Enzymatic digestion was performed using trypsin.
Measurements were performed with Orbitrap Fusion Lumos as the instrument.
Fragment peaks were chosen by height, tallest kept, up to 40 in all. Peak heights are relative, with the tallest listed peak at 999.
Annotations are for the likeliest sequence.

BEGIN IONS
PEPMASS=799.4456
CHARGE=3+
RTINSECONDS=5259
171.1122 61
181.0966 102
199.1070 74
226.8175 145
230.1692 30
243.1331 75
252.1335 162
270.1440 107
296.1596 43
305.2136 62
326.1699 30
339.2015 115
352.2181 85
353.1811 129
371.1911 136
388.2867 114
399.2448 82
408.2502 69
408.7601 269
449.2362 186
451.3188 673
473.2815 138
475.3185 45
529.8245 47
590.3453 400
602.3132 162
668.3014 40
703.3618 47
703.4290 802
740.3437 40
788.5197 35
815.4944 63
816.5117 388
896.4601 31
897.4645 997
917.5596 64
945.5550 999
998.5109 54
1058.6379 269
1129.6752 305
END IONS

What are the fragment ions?
PT-CO internal (171.1122), PT-H2O internal (181.0966), PT internal (199.1070), LE internal (243.1331), APT-H2O internal (252.1335), APT internal (270.1440), TPP internal (296.1596), cleaved tag (305.2136), PTAT internal (371.1911), y5^2+ (449.2362), y1 (451.3188), b2 (475.3185), b3 (590.3453), y2 (602.3132), y3 (703.3618), b4 (703.4290), a5 (788.5197), b5 (816.5117), y5 (897.4645), a6 (917.5596), b6 (945.5550), y6 (998.5109), b7 (1058.6379), b8 (1129.6752)

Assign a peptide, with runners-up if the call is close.
[TMTpro]-GLDLLEIAPTATPPTC[Trioxidation]K[TMTpro] (fairly high, 90%)

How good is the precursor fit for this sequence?
The calculated value is m/z 799.4461, and the resulting error is -0.7 ppm.